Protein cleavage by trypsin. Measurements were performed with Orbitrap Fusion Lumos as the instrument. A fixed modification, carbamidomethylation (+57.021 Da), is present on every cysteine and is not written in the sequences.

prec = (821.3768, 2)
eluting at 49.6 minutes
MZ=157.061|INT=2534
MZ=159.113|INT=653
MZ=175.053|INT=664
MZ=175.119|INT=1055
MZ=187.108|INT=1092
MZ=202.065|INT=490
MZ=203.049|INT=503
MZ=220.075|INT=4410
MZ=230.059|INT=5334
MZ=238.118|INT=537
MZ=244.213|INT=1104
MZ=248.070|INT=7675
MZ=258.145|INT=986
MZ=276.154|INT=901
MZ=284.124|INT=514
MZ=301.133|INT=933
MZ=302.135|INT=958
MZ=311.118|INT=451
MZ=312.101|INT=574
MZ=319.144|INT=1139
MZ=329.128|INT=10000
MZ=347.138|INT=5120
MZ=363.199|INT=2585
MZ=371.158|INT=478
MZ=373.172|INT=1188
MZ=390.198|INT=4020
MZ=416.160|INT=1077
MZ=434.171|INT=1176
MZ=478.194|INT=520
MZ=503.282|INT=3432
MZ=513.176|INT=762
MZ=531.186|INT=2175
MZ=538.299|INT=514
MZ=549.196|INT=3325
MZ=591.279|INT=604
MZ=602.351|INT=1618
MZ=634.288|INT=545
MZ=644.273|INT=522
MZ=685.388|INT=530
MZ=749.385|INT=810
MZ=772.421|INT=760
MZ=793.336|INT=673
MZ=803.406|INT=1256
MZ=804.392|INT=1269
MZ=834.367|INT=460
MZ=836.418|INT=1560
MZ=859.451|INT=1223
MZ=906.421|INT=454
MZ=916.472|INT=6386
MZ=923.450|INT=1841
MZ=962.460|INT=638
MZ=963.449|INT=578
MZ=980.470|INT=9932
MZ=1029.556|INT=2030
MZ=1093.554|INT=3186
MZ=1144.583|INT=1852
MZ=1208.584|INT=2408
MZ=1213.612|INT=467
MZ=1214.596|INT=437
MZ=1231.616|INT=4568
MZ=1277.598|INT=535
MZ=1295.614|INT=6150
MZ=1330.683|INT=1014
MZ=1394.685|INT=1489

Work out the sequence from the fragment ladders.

In neutral form, the 2+ precursor at m/z 821.3768 has a mass of 1640.739 Da.

y series, C-terminal residue first, counted from water plus a proton (19.018):
y2 276.154: +257.136 = a gap that may be A + W, or E + K, or R + T (this step gives no order)
y3 390.198: +114.044 = N
y4 503.282: +113.084 = L/I
y5 602.351: +99.069 = V
y6 749.385: +147.034 = M(+15.99)
y7 836.418: +87.033 = S
y8 923.450: +87.032 = S
y9 980.470: +57.020 = G
y10 1093.554: +113.084 = L/I
y11 1208.584: +115.030 = D
y12 1295.614: +87.030 = S
y13 1394.685: +99.071 = V
Difference between MH+ and the last y ion: 247.06 = a gap that may be C(+57.02) + S (this step gives no order)

Take a proton (1.007) as the start and read the b series from the N-terminus:
b2 248.070: +247.063 = a gap that may be C(+57.02) + S (this step gives no order)
b3 347.138: +99.068 = V
b4 434.171: +87.033 = S
b5 549.196: +115.025 = D

What the steps support is [gap 247.063]VSDLGSSM[Oxidation]VLN[gap 257.136]; they leave the rest open. L stands for leucine or isoleucine, which have the same mass.

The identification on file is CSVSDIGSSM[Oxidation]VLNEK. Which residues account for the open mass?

C[Carbamidomethyl]S weighs 247.063, for the gap of 247.063.
EK weighs 257.138, for the gap of 257.136.
Calculated mass 1640.739 Da; observed 1640.739 Da.

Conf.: 99%
Identified fragments: {"b3-H2O": 329.128, "y9": 980.470, "b2": 248.070, "y9-CH4SO": 916.472, "y12": 1295.614, "b2-H2O": 230.059, "b3": 347.138, "y12-CH4SO": 1231.616, "a2": 220.075, "y3": 390.198, "y4": 503.282, "b5": 549.196, "y10": 1093.554, "y11": 1208.584, "b5-H2O": 531.186, "y10-CH4SO": 1029.556, "y11-CH4SO": 1144.583, "y8": 923.450, "y5": 602.351, "y7": 836.418, "y13": 1394.685, "y8-CH4SO": 859.451, "y3-NH3": 373.172, "b4": 434.171, "a3": 319.144, "internal SV": 187.108, "b4-H2O": 416.160, "y13-CH4SO": 1330.683, "y2-H2O": 258.145, "internal VSD": 302.135, "y2": 276.154, "y6": 749.385, "y7-CH4SO": 772.421, "internal SV-CO": 159.113, "y9-H2O": 962.460, "y9-NH3": 963.449, "y12-H2O": 1277.598, "y6-CH4SO": 685.388, "b6-H2O": 644.273, "internal VSD-H2O": 284.124, "y8-NH3": 906.421}